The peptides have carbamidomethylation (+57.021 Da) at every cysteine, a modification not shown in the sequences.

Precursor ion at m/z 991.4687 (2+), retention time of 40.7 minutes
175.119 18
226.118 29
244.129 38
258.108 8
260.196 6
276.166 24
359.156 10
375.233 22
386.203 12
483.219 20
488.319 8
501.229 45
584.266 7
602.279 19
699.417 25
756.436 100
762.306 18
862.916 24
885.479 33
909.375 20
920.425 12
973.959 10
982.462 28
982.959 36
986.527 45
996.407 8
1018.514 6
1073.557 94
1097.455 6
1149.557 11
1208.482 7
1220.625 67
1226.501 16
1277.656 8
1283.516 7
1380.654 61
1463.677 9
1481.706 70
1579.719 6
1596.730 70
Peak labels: 175.119: y1, 276.166: y2, 375.233: y3, 488.319: y4, 699.417: y6, 756.436: y7, 885.479: y8, 986.527: y9, 1073.557: y10, 1220.625: y11, 1380.654: y12, 1481.706: y13, 1596.730: y14, 862.916: y15^2, 920.425: y16^2, 258.108: b3, 386.203: b4, 501.229: b5, 602.279: b6, 762.306: b7, 909.375: b8, 996.407: b9, 1097.455: b10, 1226.501: b11, 1283.516: b12, 483.219: b5-H2O, 584.266: b6-H2O, 1208.482: b11-H2O, 982.462: parent-H2O^2, 982.959: parent-NH3^2, 244.129: int(DK), 359.156: int(DKD)
Best hit: AADKDTCFSTEGPNLVTR
Confidence in the match: 99%
Not ruled out: none
PTMs: only the fixed ones; Calculated mass: 1980.9211 Da; Matched intensity: 92%; Bond coverage: 15 of 17; Protein: Albumin (Alb, P07724); Measured neutral mass: 1980.923 Da; Order taken from the database: P13-N14

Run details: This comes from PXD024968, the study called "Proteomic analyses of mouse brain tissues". Species of origin: Mus musculus. The proteins had been digested by trypsin. Precursors were fragmented using HCD; instrument: Q Exactive HF.